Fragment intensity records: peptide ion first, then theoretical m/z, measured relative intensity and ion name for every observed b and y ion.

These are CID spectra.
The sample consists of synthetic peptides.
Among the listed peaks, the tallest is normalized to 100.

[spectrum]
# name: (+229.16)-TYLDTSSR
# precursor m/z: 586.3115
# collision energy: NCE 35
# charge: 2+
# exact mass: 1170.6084
m/z (Th)  I         assignment
=============================
722.392   100       b4
450.231   92        y4
841.405   9         y7
494.281   6         b2
607.365   6         b3
823.440   6         b5
331.218   5         b1
565.258   5         y5
678.342   5         y6
910.472   5         b6
997.504   5         b7
175.119   2         y1
262.151   1         y2
349.183   1         y3

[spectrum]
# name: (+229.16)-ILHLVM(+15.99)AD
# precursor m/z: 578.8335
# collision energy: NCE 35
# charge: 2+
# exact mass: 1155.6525
m/z (Th)  I         assignment
=============================
476.796   100       b6++
512.315   57        b7++
805.550   37        b5
403.279   22        b5++
706.481   20        b4
352.117   16        y3
593.397   15        b3
353.744   13        b4++
564.270   8         y5
451.186   6         y4
456.338   6         b2
701.329   3         y6
343.254   2         b1
814.413   2         y7

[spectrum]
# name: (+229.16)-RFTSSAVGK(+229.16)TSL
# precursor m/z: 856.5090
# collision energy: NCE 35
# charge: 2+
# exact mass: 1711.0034
m/z (Th)  I         assignment
=============================
734.461   100       y5
790.962   93        b11++
696.922   82        b9++
833.529   82        y6
1326.747  70        y11
747.446   55        b10++
978.557   51        b7
386.271   32        b1
1179.678  30        y10
1078.631  28        y9
904.567   26        y7
991.599   26        y8
879.489   25        b6
677.440   22        y4
1035.578  20        b8
808.451   18        b5
721.419   11        b4
634.387   8         b3
533.340   7         b2
590.343   7         y10++
489.782   3         b7++
1493.884  3         b10
1392.836  1         b9

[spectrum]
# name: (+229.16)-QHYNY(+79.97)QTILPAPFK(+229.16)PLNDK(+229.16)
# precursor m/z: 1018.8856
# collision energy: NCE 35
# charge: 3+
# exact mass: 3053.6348
m/z (Th)  I         assignment
=============================
792.979   100       y10++
708.934   55        y8++
849.521   44        y11++
815.482   39        y5
1470.698  34        b9
376.276   29        y1
1120.587  28        b14++
1584.951  25        y10
1340.190  24        b18++
1416.861  21        y8
956.587   20        y13++
772.394   15        b4
622.769   12        b7++
1357.614  12        b8
658.351   10        b3
906.063   10        y12++
572.245   8         b6++
605.346   8         y3
941.958   8         b13++
1349.214  8         y18++
1638.788  8         b11
586.874   7         y6++
744.453   7         y9++
1143.482  7         b6
1280.684  7         y17++
358.229   6         b1
508.215   6         b5++
735.853   6         b9++
784.379   6         b10++
868.424   6         b12++
1172.740  6         y6
1199.153  6         y16++
1282.677  6         b17++
1698.035  6         y11
495.288   5         b2
660.408   5         y7++
679.311   5         b8++
1244.530  5         b7
491.303   4         y2
819.898   4         b11++
1142.131  4         y15++
1225.656  4         b16++
1487.899  4         y9
718.430   3         y4
1319.809  3         y7
1567.751  3         b10
1882.909  3         b13
359.718   2         y4++
386.701   2         b4++
1169.114  2         b15++
1735.841  2         b12

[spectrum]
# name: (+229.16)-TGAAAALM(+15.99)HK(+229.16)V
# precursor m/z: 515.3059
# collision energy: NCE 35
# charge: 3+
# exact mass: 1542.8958
m/z (Th)  I         assignment
=============================
672.388   100       b6
612.403   93        y3
475.344   64        y2
785.472   50        b7
306.705   43        y3++
601.351   43        b5
535.287   29        b9++
436.765   21        y5++
759.438   21        y4
932.507   21        b8
380.223   14        y4++
530.314   14        b4
472.283   7         y6++

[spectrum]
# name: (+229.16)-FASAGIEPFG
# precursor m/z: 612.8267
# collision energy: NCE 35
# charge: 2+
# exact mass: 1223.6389
m/z (Th)  I         assignment
=============================
905.493   100       b7
320.160   58        y3
776.450   35        b6
449.203   20        y4
777.378   18        y8
223.108   7         y2
535.308   3         b3
663.366   2         b5
690.346   2         y7
448.276   1         b2

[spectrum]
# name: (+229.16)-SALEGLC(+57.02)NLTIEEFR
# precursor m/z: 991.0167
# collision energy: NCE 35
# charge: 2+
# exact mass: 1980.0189
m/z (Th)  I         assignment
=============================
1351.667  100       y11
630.366   69        b4
1181.562  46        y9
800.472   45        b6
687.387   42        b5
501.323   39        b3
1480.710  38        y12
388.239   36        b2
1187.629  33        b9
960.502   32        b7
794.404   26        y6
1074.545  24        b8
322.187   23        y2
1659.846  22        b13
1021.531  21        y8
1288.677  20        b10
1530.803  20        b12
1593.794  18        y13
317.202   16        b1
1664.831  16        y14
451.230   15        y3
580.273   14        y4
907.488   14        y7
1294.646  14        y10
693.357   13        y5
1401.761  10        b11
1806.915  9         b14
676.337   3         y11++
454.248   1         y7++

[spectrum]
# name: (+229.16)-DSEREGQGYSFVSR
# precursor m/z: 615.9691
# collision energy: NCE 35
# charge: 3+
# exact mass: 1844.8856
m/z (Th)  I         assignment
=============================
743.344   100       b11++
792.878   85        b12++
751.355   83        y13++
836.394   69        b13++
595.320   61        y5
846.415   54        b5
643.318   48        y11++
815.405   46        y7
669.810   43        b10++
561.272   35        b3
345.197   33        b1
508.288   28        y4
359.190   20        b4++
544.762   19        b8++
758.383   19        y6
1000.485  19        y9
516.251   17        b7++
626.294   15        b9++
361.219   13        y3
423.711   11        b5++
432.229   11        b2
262.151   9         y2
1129.527  9         y10
452.222   7         b6++
707.839   7         y12++
472.235   6         y8++
565.267   6         y10++
943.463   6         y8
175.119   4         y1
408.206   4         y7++
500.746   4         y9++
717.373   4         b4
379.695   2         y6++

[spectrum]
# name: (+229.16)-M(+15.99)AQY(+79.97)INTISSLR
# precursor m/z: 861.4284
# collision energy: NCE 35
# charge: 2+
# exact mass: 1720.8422
m/z (Th)  I         assignment
=============================
1345.651  100       y11
462.267   71        y4
790.442   55        y7
819.331   33        b4
377.206   31        b1
575.351   27        y5
576.301   27        b3
676.399   27        y6
1146.555  26        y9
1260.590  23        b8
448.243   20        b2
1147.506  20        b7
1547.738  20        b11
1347.622  18        b9
673.329   17        y11++
1046.458  16        b6
903.526   15        y8
932.415   14        b5
1274.614  14        y10
375.235   12        y3
288.203   11        y2
637.811   4         y10++
338.703   3         y6++
452.267   2         y8++
1434.654  2         b10

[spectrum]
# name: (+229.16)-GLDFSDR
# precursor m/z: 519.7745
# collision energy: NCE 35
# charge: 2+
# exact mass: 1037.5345
m/z (Th)  I         assignment
=============================
515.303   100       b3
864.430   78        b6
175.119   35        y1
524.246   20        y4
749.403   11        b5
662.371   10        b4
400.276   8         b2
287.192   4         b1
639.273   3         y5
377.178   2         y3
752.357   2         y6
290.146   1         y2

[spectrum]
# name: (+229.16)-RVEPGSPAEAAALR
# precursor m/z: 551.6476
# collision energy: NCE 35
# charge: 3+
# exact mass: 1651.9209
m/z (Th)  I         assignment
=============================
307.695   100       b3++
683.370   86        b12++
647.851   59        b11++
501.314   53        y5
399.727   46        y8++
798.447   45        y8
630.357   43        y6
576.814   40        b9++
1039.553  39        y11
512.293   35        b8++
428.248   27        b6++
739.912   26        b13++
612.333   24        b10++
701.394   24        y7
855.489   22        b6
430.277   21        y4
384.732   11        b5++
175.119   10        y1
476.774   10        b7++
614.382   10        b3
193.639   7         b1++
359.240   7         y3
885.479   6         y9
243.174   5         b2++
520.280   5         y11++
443.243   4         y9++
634.336   4         y13++
768.457   4         b5
288.203   3         y2
356.221   3         b4++
386.271   3         b1
485.340   2         b2
942.500   2         y10
1023.578  2         b8
711.435   1         b4
1168.596  1         y12
1365.732  1         b12

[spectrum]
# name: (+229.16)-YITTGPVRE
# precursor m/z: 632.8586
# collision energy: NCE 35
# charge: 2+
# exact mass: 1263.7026
m/z (Th)  I         assignment
=============================
559.332   100       b8++
393.234   57        b1
872.484   51        y8
765.434   46        b5
759.400   43        y7
506.318   33        b2
961.556   25        b7
607.365   24        b3
557.304   17        y5
708.413   17        b4
658.352   14        y6
500.283   11        y4
304.162   10        y2
862.487   2         b6
403.230   1         y3

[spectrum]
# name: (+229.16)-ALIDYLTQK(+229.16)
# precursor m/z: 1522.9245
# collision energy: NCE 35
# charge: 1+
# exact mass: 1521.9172
m/z (Th)  I         assignment
=============================
881.529   100       y5
642.402   71        b4
918.550   50        b6
805.466   41        b5
1147.656  34        b8
996.556   28        y6
605.382   25        y3
1222.724  23        y8
1019.597  22        b7
718.466   14        y4
1109.640  14        y7
504.334   9         y2
527.375   8         b3

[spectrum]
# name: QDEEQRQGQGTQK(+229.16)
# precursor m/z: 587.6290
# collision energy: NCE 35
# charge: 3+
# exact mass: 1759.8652
m/z (Th)  I         assignment
=============================
504.334   100       y2
566.325   87        y8++
630.237   85        b5
662.403   77        y4
376.276   71        y1
759.397   60        y11++
550.242   37        b9++
488.275   34        y7++
629.276   31        b11++
605.382   29        y3
486.212   24        b8++
693.306   23        b12++
694.876   23        y10++
816.911   16        y12++
424.245   15        y6++
244.093   13        b2
303.195   13        y3++
502.178   13        b4
373.135   10        b3
786.338   10        b6
252.671   8         y2++
331.705   8         y4++
395.735   8         y5++
914.396   6         b7
457.702   5         b7++
790.462   5         y5
847.484   3         y6
971.418   3         b8